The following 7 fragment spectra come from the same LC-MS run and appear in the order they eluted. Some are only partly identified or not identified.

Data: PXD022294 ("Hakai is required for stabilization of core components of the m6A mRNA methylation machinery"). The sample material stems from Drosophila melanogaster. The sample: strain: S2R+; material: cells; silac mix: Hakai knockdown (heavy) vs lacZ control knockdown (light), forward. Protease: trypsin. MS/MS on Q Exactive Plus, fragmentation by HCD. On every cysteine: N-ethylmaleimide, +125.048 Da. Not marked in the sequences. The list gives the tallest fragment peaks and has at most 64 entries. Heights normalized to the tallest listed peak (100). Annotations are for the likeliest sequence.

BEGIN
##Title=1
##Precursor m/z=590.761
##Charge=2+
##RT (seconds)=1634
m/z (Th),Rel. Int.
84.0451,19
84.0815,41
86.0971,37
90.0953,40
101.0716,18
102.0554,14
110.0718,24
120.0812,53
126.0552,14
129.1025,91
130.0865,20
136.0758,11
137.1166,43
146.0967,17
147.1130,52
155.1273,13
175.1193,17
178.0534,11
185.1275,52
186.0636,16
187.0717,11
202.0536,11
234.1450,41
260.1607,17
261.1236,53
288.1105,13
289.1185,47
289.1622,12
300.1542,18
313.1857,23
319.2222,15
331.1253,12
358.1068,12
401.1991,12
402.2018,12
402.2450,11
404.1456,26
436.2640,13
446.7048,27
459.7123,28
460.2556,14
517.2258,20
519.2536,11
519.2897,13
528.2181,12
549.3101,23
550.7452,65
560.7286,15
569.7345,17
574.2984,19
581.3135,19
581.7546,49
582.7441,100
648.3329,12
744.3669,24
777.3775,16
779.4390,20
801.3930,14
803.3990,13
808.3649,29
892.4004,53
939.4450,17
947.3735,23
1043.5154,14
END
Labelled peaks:
129.1025  y1-H2O
892.4004  y7
120.0812  Imm-F
261.1236  a2
147.1130  y1
581.7546  parent-H2O 2+
289.1185  b2
234.1450  y2
84.0815  Imm-K-NH3
446.7048  y7 2+
404.1456  b3
947.3735  b7
130.0865  y1-NH3
84.0451  Imm-E-H2O
146.0967  a1
777.3775  y6
102.0554  Imm-E
519.2897  y4
648.3329  y5
Candidate: [Delta:H(2)C(2)]-FDDEERESK, 0.50 / anything else, 0.50
Observed mass: 1179.507 Da

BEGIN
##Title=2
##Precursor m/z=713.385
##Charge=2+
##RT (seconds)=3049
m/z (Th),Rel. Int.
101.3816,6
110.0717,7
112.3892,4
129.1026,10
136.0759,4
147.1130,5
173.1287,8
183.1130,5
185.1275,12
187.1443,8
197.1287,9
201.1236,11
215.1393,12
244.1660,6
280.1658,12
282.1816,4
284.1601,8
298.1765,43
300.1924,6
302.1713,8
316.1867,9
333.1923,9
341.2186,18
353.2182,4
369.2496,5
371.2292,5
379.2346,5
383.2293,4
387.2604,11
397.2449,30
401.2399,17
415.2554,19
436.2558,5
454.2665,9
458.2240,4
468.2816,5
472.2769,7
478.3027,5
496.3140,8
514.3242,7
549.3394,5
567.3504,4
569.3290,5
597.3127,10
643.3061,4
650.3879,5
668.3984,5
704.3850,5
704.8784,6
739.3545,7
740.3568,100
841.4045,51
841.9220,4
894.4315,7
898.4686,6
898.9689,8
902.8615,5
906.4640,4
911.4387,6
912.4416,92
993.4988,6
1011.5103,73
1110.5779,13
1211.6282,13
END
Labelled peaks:
740.3568  y7
912.4416  y9
1011.5103  y10
841.4045  y8
298.1765  b3-H2O
397.2449  b4-H2O
415.2554  b4
401.2399  internal-TTVV
1211.6282  y12
1110.5779  y11
215.1393  b2
185.1275  y1
201.1236  internal-TV
387.2604  a4
597.3127  y12-H2O 2+
197.1287  b2-H2O
316.1867  b3
173.1287  internal-TV-CO
496.3140  b5-H2O
302.1713  internal-TTV
284.1601  internal-TTV-H2O
187.1443  a2
894.4315  y9-H2O
514.3242  b5
993.4988  y10-H2O
300.1924  internal-TVV
371.2292  internal-TVVA
668.3984  b7-H2O
183.1130  internal-TV-H2O
643.3061  y6
567.3504  b6-H2O
458.2240  y4
282.1816  internal-TVV-H2O
Candidate: ITTVVATPGQGTDR[Label:13C(6)15N(4)], 0.99
Matched intensity: 76%; Observed mass: 1424.755 Da

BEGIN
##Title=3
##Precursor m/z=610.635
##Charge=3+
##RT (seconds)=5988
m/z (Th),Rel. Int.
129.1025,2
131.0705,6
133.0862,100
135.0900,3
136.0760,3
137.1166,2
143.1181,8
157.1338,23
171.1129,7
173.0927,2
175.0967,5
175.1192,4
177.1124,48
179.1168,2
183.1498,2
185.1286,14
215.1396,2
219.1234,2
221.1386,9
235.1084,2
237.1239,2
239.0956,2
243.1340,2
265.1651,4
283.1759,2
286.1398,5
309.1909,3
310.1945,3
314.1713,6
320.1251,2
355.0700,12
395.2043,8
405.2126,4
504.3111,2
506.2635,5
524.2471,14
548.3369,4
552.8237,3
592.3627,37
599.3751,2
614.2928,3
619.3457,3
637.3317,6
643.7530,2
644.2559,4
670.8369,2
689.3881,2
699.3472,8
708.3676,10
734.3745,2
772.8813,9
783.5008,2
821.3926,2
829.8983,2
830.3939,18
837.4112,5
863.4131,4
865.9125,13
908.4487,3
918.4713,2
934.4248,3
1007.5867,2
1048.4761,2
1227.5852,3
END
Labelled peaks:
830.3939  y13 2+
185.1286  y1
865.9125  y14 2+
772.8813  y12 2+
143.1181  a2
699.3472  y11 2+
171.1129  b2
506.2635  y4
286.1398  b3
863.4131  y7
405.2126  y3
614.2928  y9 2+
136.0760  Imm-Y
1227.5852  y9
619.3457  y5
734.3745  y6
320.1251  internal-DFG
670.8369  y10 2+
821.3926  y13-H2O 2+
Candidate: VADFGLCK[Label:13C(6)15N(2)]EDITYGR[Label:13C(6)15N(4)], 0.99
Matched intensity: 24%; Observed mass: 1828.883 Da

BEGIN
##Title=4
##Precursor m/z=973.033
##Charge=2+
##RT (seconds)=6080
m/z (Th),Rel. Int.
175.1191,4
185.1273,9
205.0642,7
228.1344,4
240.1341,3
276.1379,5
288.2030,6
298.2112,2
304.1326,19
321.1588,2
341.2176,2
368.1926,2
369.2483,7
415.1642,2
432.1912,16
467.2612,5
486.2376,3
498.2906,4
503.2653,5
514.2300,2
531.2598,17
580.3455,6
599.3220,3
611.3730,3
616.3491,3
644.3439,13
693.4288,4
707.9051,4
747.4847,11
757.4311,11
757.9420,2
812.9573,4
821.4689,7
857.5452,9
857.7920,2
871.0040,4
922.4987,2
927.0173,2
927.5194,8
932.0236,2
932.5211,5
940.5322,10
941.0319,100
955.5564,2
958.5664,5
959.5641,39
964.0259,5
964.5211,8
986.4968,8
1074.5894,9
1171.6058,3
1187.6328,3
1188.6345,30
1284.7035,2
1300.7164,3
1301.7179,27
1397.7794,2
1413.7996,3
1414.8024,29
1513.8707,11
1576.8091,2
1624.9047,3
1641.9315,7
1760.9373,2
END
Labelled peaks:
941.0319  parent-CH4SO 2+
959.5641  y8
1188.6345  y10
1414.8024  y12
1301.7179  y11
304.1326  b3
531.2598  b5
432.1912  b4
644.3439  b6
757.4311  b7
1513.8707  y13
747.4847  y6
185.1273  y1
1074.5894  y9
964.5211  parent-NH3 2+
986.4968  b9
1641.9315  y14
369.2483  y3
821.4689  y14 2+
205.0642  b2
580.3455  b6-CH4SO
467.2612  b5-CH4SO
276.1379  a3
503.2653  a5
964.0259  parent-H2O 2+
707.9051  y12 2+
871.0040  y15 2+
812.9573  y14-NH3 2+
228.1344  internal-VQ
693.4288  b7-CH4SO
498.2906  y4
1624.9047  y14-NH3
616.3491  a6
611.3730  y5
1171.6058  y10-NH3
240.1341  b3-CH4SO
368.1926  b4-CH4SO
415.1642  b4-NH3
1576.8091  b14
298.2112  y2
1397.7794  y12-NH3
1284.7035  y11-NH3
1760.9373  b16
341.2176  internal-QVL
514.2300  b5-NH3
922.4987  b9-CH4SO
Candidate: M[Oxidation]GVQVLINDPDK[Label:13C(6)15N(2)]LEAIR[Label:13C(6)15N(4)], 0.99
Matched intensity: 86%; Observed mass: 1944.051 Da

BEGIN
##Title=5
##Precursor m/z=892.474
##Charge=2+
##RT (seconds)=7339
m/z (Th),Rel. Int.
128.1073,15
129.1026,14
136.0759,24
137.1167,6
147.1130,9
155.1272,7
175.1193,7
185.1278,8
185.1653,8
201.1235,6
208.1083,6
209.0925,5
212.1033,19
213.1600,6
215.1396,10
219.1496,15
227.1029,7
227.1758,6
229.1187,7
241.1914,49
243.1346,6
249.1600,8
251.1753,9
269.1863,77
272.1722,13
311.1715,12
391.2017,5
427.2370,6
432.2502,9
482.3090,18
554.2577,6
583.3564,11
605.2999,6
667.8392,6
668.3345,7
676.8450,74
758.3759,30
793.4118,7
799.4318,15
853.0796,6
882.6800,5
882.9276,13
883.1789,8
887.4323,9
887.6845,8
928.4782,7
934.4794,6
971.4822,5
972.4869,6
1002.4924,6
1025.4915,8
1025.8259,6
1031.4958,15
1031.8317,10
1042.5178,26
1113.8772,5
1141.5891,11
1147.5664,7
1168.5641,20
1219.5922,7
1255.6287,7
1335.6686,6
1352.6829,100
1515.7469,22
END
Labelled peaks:
1352.6829  y12
269.1863  b2
676.8450  y12 2+
241.1914  a2
758.3759  y13 2+
1042.5178  y9
136.0759  Imm-Y
1515.7469  y13
212.1033  internal-PN
482.3090  y4
128.1073  a1
799.4318  y7
272.1722  y2
311.1715  internal-PNV
583.3564  y5
1141.5891  y10
432.2502  b3
251.1753  b2-H2O
1025.4915  y9-NH3
175.1193  y1
1255.6287  y11
928.4782  y8
668.3345  y12-NH3 2+
667.8392  y12-H2O 2+
554.2577  internal-PNVNE
Candidate: [Acetyl]-LLYPNVNESETPLPR, 0.75 / anything else, 0.25
Observed mass: 1782.933 Da

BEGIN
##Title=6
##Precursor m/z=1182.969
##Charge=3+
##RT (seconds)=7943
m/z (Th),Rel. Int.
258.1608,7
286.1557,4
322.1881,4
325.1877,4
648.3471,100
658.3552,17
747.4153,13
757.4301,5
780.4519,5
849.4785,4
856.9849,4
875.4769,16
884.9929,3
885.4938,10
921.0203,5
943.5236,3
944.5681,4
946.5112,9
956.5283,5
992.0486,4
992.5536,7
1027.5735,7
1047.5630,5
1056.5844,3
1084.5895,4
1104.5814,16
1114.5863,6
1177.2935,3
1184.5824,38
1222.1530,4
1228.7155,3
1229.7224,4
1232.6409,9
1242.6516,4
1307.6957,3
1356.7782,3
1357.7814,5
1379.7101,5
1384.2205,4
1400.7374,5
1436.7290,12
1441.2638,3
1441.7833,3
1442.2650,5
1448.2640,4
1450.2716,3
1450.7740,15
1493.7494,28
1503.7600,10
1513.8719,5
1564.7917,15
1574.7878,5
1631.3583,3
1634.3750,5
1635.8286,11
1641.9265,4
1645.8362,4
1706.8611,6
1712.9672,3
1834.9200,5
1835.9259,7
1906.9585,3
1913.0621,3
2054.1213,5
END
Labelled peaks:
648.3471  y5
1493.7494  y15
875.4769  y8
1104.5814  y11
1564.7917  y16
747.4153  y6
1436.7290  y14
1635.8286  y17
885.4938  b17 2+
1232.6409  y12
946.5112  y9
992.5536  b20 2+ isotope
258.1608  a2
1835.9259  y20 isotope
1027.5735  b21 2+
1706.8611  y18
921.0203  b18 2+
1357.7814  b12
2054.1213  b21
757.4301  b14 2+
1834.9200  y20
1047.5630  y10
956.5283  b19 2+
1379.7101  y13
1400.7374  b30 2+
780.4519  b6
1513.8719  b14
1641.9265  b15
322.1881  y2
1229.7224  b11
856.9849  b16 2+
1084.5895  b23 2+
992.0486  b20 2+
1222.1530  b25 2+
1242.6516  y27-H2O 2+
325.1877  internal-VPQ
286.1557  b2
1384.2205  y30 2+
1177.2935  parent-NH3 3+
1712.9672  b16
1441.2638  b31-H2O 2+
1631.3583  y34 2+
1450.2716  b31 2+
Candidate: WVPQVR[Methyl]PPAAIQGVQAGAAAAGGFQGTAGAVPTQFR, 0.85 / anything else, 0.15
Matched intensity: 73%; Observed mass: 3545.885 Da

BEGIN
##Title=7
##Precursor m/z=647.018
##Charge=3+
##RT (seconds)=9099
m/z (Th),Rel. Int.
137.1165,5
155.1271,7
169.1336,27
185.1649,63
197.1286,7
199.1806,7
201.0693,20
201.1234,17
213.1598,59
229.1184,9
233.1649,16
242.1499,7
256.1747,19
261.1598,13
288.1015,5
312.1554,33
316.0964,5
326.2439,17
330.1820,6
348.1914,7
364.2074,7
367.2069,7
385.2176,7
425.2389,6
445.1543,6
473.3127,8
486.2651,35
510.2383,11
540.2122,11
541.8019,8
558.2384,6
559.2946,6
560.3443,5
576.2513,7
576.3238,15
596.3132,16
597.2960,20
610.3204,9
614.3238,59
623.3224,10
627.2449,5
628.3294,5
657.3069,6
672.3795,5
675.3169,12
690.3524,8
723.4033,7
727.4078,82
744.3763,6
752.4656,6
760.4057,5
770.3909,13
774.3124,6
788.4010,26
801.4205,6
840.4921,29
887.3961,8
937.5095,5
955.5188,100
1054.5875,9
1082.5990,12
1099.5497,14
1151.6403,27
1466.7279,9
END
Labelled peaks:
955.5188  y8
727.4078  y6
185.1649  a2
614.3238  y5
213.1598  b2
486.2651  y4
312.1554  internal-PVD
840.4921  y7
169.1336  internal-PV-CO
1151.6403  y10
788.4010  b6
597.2960  y5-NH3
256.1747  y2
201.1234  internal-DI-CO
326.2439  b3
596.3132  y5-H2O
233.1649  internal-IF-CO
576.3238  y10 2+
1099.5497  b9
261.1598  internal-IF
770.3909  b6-H2O
540.2122  internal-CPVD
1466.7279  y12
229.1184  internal-DI
1054.5875  y9
473.3127  b4
690.3524  y11 2+
197.1286  internal-PV
242.1499  internal-IQ
364.2074  y6 2+
367.2069  y3-H2O
385.2176  y3
576.2513  internal-IFSC
348.1914  internal-IFS
155.1271  y1
330.1820  internal-IFS-H2O
425.2389  internal-PVDI
137.1165  y1-H2O
560.3443  b5
760.4057  a6
316.0964  internal-SC
288.1015  internal-SC-CO
937.5095  y8-H2O
Candidate: IVIFSCPVDIIQTETK[Label:13C(6)15N(2)], 0.99
Matched intensity: 84%; Observed mass: 1938.032 Da